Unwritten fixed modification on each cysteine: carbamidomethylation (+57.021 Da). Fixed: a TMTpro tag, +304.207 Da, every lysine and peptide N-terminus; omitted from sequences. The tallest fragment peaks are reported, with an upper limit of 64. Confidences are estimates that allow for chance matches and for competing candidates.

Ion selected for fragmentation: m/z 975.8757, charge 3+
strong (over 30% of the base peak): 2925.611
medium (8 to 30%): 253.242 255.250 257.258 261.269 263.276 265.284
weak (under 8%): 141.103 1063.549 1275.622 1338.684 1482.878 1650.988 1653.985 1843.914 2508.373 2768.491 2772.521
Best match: LCASGAGAAPDPAVEEIKEK
Match probability: 60%
Could also be: anything else - 40%
Fragment assignments:
2925.611	prec
1650.988	y9
1482.878	y7
2508.373	y19
1063.549	b9
1275.622	b11

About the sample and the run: The sample was sourced from Cricetulus griseus. Proteolytic enzyme: trypsin. The mass spectrometer used for acquisition was timsTOF Pro.